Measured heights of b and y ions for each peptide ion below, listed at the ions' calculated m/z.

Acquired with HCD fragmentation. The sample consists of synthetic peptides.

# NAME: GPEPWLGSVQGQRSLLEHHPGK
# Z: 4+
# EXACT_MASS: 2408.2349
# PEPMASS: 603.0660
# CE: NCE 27
#ProductMz,RA,Ion
147.11,0.07,y1
155.08,0.28,b2
284.12,0.27,b3
301.19,0.19,y3
438.25,0.03,y4
529.29,0.03,y14³⁺
567.26,0.05,b5
575.30,0.07,y5
577.31,0.21,y16³⁺
587.33,0.05,y10²⁺
615.00,0.08,y17³⁺
677.03,0.07,y18³⁺
679.87,0.13,y12²⁺
709.38,1.00,y19³⁺
740.37,0.03,b14²⁺
743.90,0.19,y13²⁺
752.39,0.03,y20³⁺
793.43,0.03,y14²⁺
817.43,0.02,y7
836.95,0.08,y15²⁺
865.46,0.43,y16²⁺
922.00,0.34,y17²⁺
986.51,0.02,b18²⁺
1015.04,0.07,y18²⁺

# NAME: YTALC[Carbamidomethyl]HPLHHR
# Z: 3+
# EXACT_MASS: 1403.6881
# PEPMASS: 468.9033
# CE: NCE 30
#ProductMz,RA,Ion
175.12,0.19,y1
225.12,0.01,y3²⁺
265.12,0.14,b2
312.18,0.15,y2
330.19,0.09,y5²⁺
336.16,0.01,b3
398.72,0.21,y6²⁺
449.24,0.16,y3
449.24,0.16,b4
478.74,0.29,y7²⁺
478.74,0.29,b8²⁺
535.28,0.26,y8²⁺
562.32,0.06,y4
570.80,1.00,y9²⁺
621.32,0.69,y10²⁺
659.37,0.96,y5
796.43,0.23,y6
956.46,0.11,y7
956.47,0.11,b8
1069.55,0.02,y8

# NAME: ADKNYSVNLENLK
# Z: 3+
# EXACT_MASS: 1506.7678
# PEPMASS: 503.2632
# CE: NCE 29
#ProductMz,RA,Ion
147.11,0.07,y1
187.07,0.05,b2
260.20,0.07,y2
296.64,0.01,b5²⁺
308.69,0.03,y5²⁺
315.17,0.02,b3
340.16,0.13,b6²⁺
365.71,0.03,y6²⁺
374.24,0.20,y3
389.69,0.01,b7²⁺
415.24,0.01,y7²⁺
429.21,0.07,b4
446.71,0.02,b8²⁺
503.28,0.54,y4
592.27,0.14,b5
616.37,0.42,y5
679.30,0.38,b6
718.87,0.03,y12²⁺
730.41,1.00,y6
778.37,0.09,b7
829.48,0.16,y7
892.42,0.06,b8
916.51,0.02,y8
1079.57,0.01,y9
1193.62,0.01,y10

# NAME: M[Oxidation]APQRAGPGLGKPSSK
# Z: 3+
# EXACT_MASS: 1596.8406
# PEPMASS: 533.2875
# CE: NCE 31
#ProductMz,RA,Ion
147.11,0.01,y1
219.08,0.12,b2
234.14,0.01,y2
300.65,0.01,b5²⁺
302.18,0.01,y6²⁺
316.13,0.01,b3
321.18,0.01,y3
336.17,0.01,b6²⁺
358.72,0.01,y7²⁺
364.68,0.01,b7²⁺
413.21,0.01,b8²⁺
418.23,0.09,y4
435.76,0.04,y9²⁺
441.72,0.01,b9²⁺
464.27,0.01,y10²⁺
498.26,0.01,b10²⁺
499.79,0.01,y11²⁺
546.32,0.01,y5
577.84,0.02,y12²⁺
600.29,0.01,b5
603.35,0.05,y6
641.86,0.03,y13²⁺
671.33,0.01,b6
682.86,0.01,b14²⁺
690.39,1.00,y14²⁺
716.43,0.01,y7
725.91,0.07,y15²⁺
728.35,0.03,b7
773.45,0.02,y8
870.50,0.02,y9
882.43,0.01,b9
927.53,0.01,y10
995.51,0.01,b10
998.56,0.01,y11
1052.53,0.01,b11

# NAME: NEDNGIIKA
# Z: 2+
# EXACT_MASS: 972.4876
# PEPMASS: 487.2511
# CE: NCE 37
#ProductMz,RA,Ion
218.15,1.00,y2
244.09,0.20,b2
331.23,0.40,y3
359.12,0.04,b3
444.32,0.05,y4
501.34,0.14,y5
530.18,0.08,b5
615.38,0.17,y6
730.41,0.24,y7
859.45,0.07,y8

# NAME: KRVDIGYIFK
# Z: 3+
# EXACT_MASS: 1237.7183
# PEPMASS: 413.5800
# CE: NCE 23
#ProductMz,RA,Ion
143.11,0.01,b2²⁺
147.11,0.32,y1
192.64,0.01,b3²⁺
204.14,0.05,y3²⁺
250.15,0.37,b4²⁺
285.20,0.01,b2
285.67,0.14,y4²⁺
294.18,0.52,y2
306.70,0.13,b5²⁺
314.18,0.10,y5²⁺
335.21,0.03,b6²⁺
370.72,0.05,y6²⁺
384.27,0.02,b3
407.27,0.57,y3
416.74,0.24,b7²⁺
473.28,0.22,b8²⁺
499.30,0.27,b4
546.81,0.07,b9²⁺
555.82,0.24,y9²⁺
570.33,0.40,y4
612.38,0.08,b5
627.35,1.00,y5
669.40,0.09,b6
740.43,0.21,y6
832.47,0.16,b7
855.46,0.02,y7
945.55,0.11,b8
954.53,0.01,y8

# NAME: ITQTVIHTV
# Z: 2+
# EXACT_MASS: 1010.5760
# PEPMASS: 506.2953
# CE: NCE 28
#ProductMz,RA,Ion
110.07,0.07,immonium H
118.09,0.02,y1
215.14,0.71,b2
219.13,0.15,y2
284.68,0.06,y5²⁺
335.20,0.01,y6²⁺
343.20,0.05,b3
356.19,0.73,y3
399.23,0.18,y7²⁺
444.25,0.07,b4
447.76,0.05,b8²⁺
449.75,0.25,y8²⁺
469.28,0.44,y4
543.31,0.06,b5
568.35,0.30,y5
656.40,0.01,b6
669.39,1.00,y6
793.46,0.03,b7
797.45,0.73,y7
894.50,0.01,b8
898.50,0.71,y8

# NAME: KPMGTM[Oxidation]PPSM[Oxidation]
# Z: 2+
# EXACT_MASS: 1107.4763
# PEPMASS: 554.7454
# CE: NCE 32
#ProductMz,RA,Ion
166.05,0.43,y1
226.15,0.11,b2
253.09,0.10,y2
331.65,0.10,b6²⁺
350.14,0.35,y3
357.20,0.05,b3
380.18,0.04,b7²⁺
414.22,0.03,b4
428.71,0.05,b8²⁺
447.19,1.00,y4
515.26,0.08,b5
662.30,0.74,b6
759.35,0.11,b7
943.44,0.19,b9

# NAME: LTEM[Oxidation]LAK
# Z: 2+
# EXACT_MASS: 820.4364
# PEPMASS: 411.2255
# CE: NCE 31
#ProductMz,RA,Ion
147.11,0.31,y1
215.14,0.26,b2
218.15,0.17,y2
331.23,0.07,y3
354.68,0.04,y6²⁺
478.27,0.14,y4
491.22,0.05,b4
607.31,0.64,y5
708.36,1.00,y6

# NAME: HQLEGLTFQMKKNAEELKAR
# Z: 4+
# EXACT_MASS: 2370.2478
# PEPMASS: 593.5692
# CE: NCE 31
#ProductMz,RA,Ion
175.12,0.28,y1
187.63,0.04,y3²⁺
244.17,0.31,y4²⁺
246.16,0.31,y2
254.63,0.04,b4²⁺
266.12,1.00,b2
283.14,0.03,b5²⁺
308.69,0.14,y5²⁺
339.68,0.04,b6²⁺
373.21,0.09,y6²⁺
374.25,0.62,y3
379.21,0.21,b3
390.21,0.33,b7²⁺
396.23,0.06,y10³⁺
408.73,0.08,y7²⁺
439.92,0.11,y11³⁺
463.74,0.03,b8²⁺
465.75,0.13,y8²⁺
482.60,0.10,y12³⁺
487.34,0.58,y4
508.25,0.20,b4
519.27,0.05,b13³⁺
527.77,0.02,b9²⁺
529.80,0.45,y9²⁺
531.62,0.53,y13³⁺
542.95,0.02,b14³⁺
565.27,0.92,b5
585.97,0.08,b15³⁺
603.00,0.09,y15³⁺
616.38,0.61,y5
622.01,0.22,y16³⁺
628.98,0.07,b16³⁺
657.34,0.05,b11²⁺
659.37,0.92,y11²⁺
665.02,0.21,y17³⁺
666.68,0.04,b17³⁺
678.36,0.71,b6
702.72,0.50,y18³⁺
721.38,0.05,b12²⁺
723.40,0.46,y12²⁺
745.42,0.35,y6
778.41,0.03,b13²⁺
779.40,0.48,b7
796.93,0.61,y13²⁺
813.92,0.04,b14²⁺
816.46,0.13,y7
847.46,0.41,y14²⁺
878.45,0.06,b15²⁺
904.00,0.03,y15²⁺
926.47,0.10,b8
930.50,0.24,y8
932.51,0.29,y16²⁺
942.97,0.06,b16²⁺
997.03,0.18,y17²⁺
1053.57,0.03,y18²⁺
1054.53,0.08,b9
1058.60,0.14,y9
1185.57,0.03,b10
1317.73,0.03,y11

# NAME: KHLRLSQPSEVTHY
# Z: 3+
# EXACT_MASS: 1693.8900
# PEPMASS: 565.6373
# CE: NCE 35
#ProductMz,RA,Ion
182.08,0.14,y1
266.16,0.10,b2
268.18,0.02,b4²⁺
319.14,1.00,y2
324.72,0.02,b5²⁺
379.25,0.04,b3
416.70,0.30,y7²⁺
420.19,0.38,y3
432.26,0.36,b7²⁺
480.79,0.05,b8²⁺
519.26,0.12,y4
524.31,0.08,b9²⁺
535.35,0.03,b4
588.83,0.34,b10²⁺
638.36,0.18,b11²⁺
648.30,0.10,y5
648.43,0.02,b5
658.83,0.07,y11²⁺
688.89,0.13,b12²⁺
715.38,0.39,y12²⁺
735.33,0.13,y6
757.42,0.02,b13²⁺
783.90,0.49,y13²⁺
832.38,0.37,y7
863.52,0.26,b7
1176.65,0.03,b10

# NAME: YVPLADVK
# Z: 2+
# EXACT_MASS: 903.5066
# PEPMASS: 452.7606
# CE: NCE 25
#ProductMz,RA,Ion
147.11,0.01,y1
246.18,0.14,y2
263.14,0.24,b2
321.69,0.72,y6²⁺
360.19,0.01,b3
361.21,0.01,y3
371.23,0.01,y7²⁺
432.25,0.04,y4
545.33,0.02,y5
642.38,1.00,y6
741.45,0.01,y7

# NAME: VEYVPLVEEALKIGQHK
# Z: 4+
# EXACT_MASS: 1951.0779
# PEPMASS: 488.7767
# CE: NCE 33
#ProductMz,RA,Ion
147.11,0.25,y1
229.12,0.85,b2
284.17,0.23,y2
355.72,0.08,y6²⁺
392.18,1.00,b3
412.26,0.11,y7²⁺
447.78,0.24,y8²⁺
469.25,0.44,y4
487.95,0.22,y13³⁺
491.25,0.74,b4
512.30,0.37,y9²⁺
576.82,0.66,y10²⁺
582.34,0.53,y5
588.30,0.36,b5
626.36,0.76,y11²⁺
682.90,0.18,y12²⁺
701.39,0.23,b6
710.43,0.45,y6
731.42,0.31,y13²⁺
823.51,0.22,y7
894.55,0.20,y8
1023.59,0.14,y9
1152.64,0.08,y10